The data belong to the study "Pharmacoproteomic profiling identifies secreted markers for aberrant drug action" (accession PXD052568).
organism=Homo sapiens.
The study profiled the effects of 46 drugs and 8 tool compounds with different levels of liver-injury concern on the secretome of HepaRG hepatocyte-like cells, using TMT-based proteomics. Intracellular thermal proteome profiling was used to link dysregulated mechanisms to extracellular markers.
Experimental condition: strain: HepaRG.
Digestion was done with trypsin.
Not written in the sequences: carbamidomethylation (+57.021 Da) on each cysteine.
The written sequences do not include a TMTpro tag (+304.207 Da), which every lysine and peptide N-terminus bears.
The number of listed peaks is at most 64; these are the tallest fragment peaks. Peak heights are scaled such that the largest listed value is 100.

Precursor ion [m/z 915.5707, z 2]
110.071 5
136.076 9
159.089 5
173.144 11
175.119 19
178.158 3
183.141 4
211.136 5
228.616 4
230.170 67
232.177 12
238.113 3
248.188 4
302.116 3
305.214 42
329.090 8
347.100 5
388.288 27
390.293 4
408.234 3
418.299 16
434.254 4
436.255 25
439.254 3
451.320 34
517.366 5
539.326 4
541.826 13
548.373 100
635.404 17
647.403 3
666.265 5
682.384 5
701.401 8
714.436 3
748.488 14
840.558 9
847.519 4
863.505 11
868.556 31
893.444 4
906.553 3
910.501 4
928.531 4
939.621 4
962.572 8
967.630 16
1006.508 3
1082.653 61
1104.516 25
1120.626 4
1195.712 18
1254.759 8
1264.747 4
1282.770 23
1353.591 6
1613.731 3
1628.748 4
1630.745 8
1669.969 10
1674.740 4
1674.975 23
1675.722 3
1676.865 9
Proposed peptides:
  MKVDLSPK (confidence 99%)
Modified residues: only the fixed ones | Chemical formula: C64[13C]21H147N13[15N]6O21S | Theoretical neutral mass: 1829.1266 Da | Error: +0.1 ppm | Backbone bonds with an ion: 7 of 7 | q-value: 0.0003 | Protein's organism: Homo sapiens
Assignments: 548.373 -> y2, 1082.653 -> b4, 305.214 -> whole tag, 451.320 -> y1, 868.556 -> b2, 436.255 -> b1, 1282.770 -> b6, 635.404 -> y3, 967.630 -> b3, 748.488 -> y4, 541.826 -> b4 2+, 840.558 -> a2, 939.621 -> a3, 1264.747 -> b6-H2O, 647.403 -> internal-KVD